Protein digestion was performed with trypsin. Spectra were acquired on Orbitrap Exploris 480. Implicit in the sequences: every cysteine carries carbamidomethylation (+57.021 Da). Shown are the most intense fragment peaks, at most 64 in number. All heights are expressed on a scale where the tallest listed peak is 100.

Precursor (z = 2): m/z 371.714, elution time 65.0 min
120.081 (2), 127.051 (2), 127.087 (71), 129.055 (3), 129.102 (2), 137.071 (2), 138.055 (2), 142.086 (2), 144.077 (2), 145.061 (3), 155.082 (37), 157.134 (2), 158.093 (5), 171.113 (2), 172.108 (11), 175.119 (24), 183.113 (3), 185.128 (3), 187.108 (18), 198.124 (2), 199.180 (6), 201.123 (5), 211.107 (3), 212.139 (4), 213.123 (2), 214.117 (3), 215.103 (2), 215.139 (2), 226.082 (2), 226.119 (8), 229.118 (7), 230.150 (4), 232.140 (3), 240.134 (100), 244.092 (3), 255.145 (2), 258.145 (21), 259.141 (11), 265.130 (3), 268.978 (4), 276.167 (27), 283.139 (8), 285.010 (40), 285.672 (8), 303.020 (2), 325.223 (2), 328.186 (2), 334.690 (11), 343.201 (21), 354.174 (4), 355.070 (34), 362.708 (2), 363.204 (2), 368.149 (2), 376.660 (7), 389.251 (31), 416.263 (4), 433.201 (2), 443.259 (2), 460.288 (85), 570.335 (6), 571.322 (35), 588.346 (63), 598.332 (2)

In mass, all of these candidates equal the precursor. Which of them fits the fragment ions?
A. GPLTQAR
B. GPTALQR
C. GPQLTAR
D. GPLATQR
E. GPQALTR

E, that is, GPQALTR.

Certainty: 99%
Peak assignments: 175.119 = y1 | 276.167 = y2 | 389.251 = y3 | 460.288 = y4 | 588.346 = y5 | 343.201 = y6++ | 155.082 = b2 | 283.139 = b3 | 354.174 = b4 | 158.093 = y1-NH3 | 259.141 = y2-NH3 | 443.259 = y4-NH3 | 570.335 = y5-H2O | 571.322 = y5-NH3 | 285.672 = y5-H2O++ | 334.690 = y6-NH3++ | 137.071 = b2-H2O | 265.130 = b3-H2O | 127.087 = a2 | 255.145 = a3 | 362.708 = prec-H2O++ | 363.204 = prec-NH3++ | 157.134 = internal AL-CO | 185.128 = internal AL | 198.124 = internal PQ-CO | 215.139 = internal LT | 226.119 = internal PQ